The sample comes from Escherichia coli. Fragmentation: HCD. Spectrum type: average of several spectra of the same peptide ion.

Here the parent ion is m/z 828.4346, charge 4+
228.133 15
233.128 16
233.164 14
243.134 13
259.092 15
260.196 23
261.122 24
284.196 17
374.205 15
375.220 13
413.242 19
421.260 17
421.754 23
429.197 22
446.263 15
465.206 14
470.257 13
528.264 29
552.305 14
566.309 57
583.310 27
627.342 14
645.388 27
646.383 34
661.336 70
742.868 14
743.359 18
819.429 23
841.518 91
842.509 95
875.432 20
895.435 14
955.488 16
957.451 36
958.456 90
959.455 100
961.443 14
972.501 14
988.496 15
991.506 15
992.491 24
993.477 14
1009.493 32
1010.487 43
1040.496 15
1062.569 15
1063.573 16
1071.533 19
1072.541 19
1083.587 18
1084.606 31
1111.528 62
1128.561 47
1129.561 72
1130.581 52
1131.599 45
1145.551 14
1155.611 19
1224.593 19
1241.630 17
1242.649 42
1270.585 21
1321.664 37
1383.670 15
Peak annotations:
260.196: y2 +LK
375.220: y3 +N(+0.98)
446.263: y4 +A
646.383: y6 +SL
842.509: y8 +PV
421.754: y8(2+)
1084.606: y11 +GGQ
1155.611: y12 +A
1242.649: y13 +S
429.197: b4
528.264: b5 +V
1009.493: b10
413.242: y8-NH3(2+)
1383.670: y28-NH3(2+)
991.506: b10-H2O
992.491: b10-NH3
284.196: IVA internal
374.205: PYI internal
583.310: PVSLAN(+0.98) internal
Candidate sequences:
#1 GIEEVGPNNVPYIVATITSNSAGGQPVSLAN(+0.98)LK: probable, 85%
Modifications: deamidation on N31 | Elemental formula: C145H236N38O50 | Bond coverage: 11 of 32 | Source protein: Tryptophanase (tnaA, P0A853) | Residues whose order the peaks leave open: G1-E4, G6-V10, P11-N20, G23-Q25, P26-V27, S28-L29, L32-K33